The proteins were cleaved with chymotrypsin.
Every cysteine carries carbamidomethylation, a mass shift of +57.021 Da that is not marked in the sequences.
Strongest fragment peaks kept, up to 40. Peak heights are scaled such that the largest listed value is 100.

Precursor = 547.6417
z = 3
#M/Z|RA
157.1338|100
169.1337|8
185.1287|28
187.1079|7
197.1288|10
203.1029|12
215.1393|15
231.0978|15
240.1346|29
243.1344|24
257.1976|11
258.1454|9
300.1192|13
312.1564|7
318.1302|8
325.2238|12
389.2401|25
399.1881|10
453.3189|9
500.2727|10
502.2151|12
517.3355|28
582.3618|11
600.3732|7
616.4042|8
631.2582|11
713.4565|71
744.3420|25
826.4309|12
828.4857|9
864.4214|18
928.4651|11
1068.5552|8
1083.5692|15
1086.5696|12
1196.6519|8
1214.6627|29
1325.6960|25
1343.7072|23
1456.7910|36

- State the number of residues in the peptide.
  The peptide is 14 residues long.

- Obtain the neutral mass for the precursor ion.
  Take the m/z, subtract 1.00728, multiply what remains by 3, and you get 1639.903 Da.

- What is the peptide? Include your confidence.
  AIIEKEEDPVKKEL (99%)

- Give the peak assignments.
  157.1338 → a2
169.1337 → int PV-28
185.1287 → b2
197.1288 → int PV
240.1346 → int EK-18
243.1344 → y2-18
257.1976 → int KK
258.1454 → int EK
312.1564 → int DPV
325.2238 → int PVK
389.2401 → y3
453.3189 → int PVKK
500.2727 → int IEKE
502.2151 → int KEED
517.3355 → y4
582.3618 → int PVKKE
616.4042 → y5
713.4565 → y6
828.4857 → y7
928.4651 → b8
1068.5552 → y9-18
1086.5696 → y9
1196.6519 → y10-18
1214.6627 → y10
1325.6960 → y11-18
1343.7072 → y11
1456.7910 → y12

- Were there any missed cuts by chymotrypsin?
  No missed cleavages.

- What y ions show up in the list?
  y3, y4, y5, y6, y7, y9, y10, y11 and y12.

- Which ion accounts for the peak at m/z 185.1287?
  Peak m/z 185.1287 -> b2: the first 2 residues (AI), charge 1+.

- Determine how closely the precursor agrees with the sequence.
  A theoretical m/z of 547.6417 puts the error at 0.0 ppm.